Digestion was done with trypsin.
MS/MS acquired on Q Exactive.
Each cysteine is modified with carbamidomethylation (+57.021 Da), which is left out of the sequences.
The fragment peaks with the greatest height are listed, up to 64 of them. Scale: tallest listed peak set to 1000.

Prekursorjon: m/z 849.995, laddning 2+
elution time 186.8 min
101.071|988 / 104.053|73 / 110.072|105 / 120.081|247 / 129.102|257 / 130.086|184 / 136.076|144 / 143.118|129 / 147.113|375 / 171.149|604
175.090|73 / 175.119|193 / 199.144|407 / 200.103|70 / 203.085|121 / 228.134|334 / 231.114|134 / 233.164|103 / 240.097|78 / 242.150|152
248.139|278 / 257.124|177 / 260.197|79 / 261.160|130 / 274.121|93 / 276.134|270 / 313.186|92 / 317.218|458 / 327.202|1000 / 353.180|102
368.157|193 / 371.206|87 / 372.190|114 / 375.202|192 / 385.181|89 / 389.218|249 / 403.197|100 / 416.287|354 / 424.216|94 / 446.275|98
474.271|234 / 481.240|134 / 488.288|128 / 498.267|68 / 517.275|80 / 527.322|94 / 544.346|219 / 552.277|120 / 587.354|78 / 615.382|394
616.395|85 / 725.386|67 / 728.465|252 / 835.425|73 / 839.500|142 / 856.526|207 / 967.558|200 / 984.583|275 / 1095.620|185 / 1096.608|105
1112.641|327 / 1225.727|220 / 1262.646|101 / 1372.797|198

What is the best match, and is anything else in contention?
VVQFLQQQLAQVGIK, probability 99%

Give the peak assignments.
mz,ion
327.202,b3
101.071,Q immonium
171.149,a2
317.218,y3
199.144,b2
615.382,y6
147.113,y1
416.287,y4
228.134,int(VQ)
1112.641,y10
248.139,int(QF-CO)
984.583,y9
276.134,int(QF)
129.102,y1-H2O
728.465,y7
389.218,int(QFL)
120.081,F immonium
474.271,b4
1225.727,y11
544.346,y5
856.526,y8
967.558,y9-NH3
1372.797,y12
375.202,int(VQF)
1095.620,y10-NH3
130.086,y1-NH3
257.124,int(QQ)
242.150,int(LQ)
839.500,y8-NH3
261.160,int(FL)
488.288,int(VQFL)
233.164,int(FL-CO)
446.275,a4
527.322,y5-NH3
313.186,int(QLA)
385.181,int(QQQ)
517.275,int(QFLQ)
260.197,y2
587.354,b5
200.103,int(AQ)
498.267,int(LQQQ)

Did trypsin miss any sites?
None were missed.

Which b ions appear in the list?
b2, b3, b4 and b5.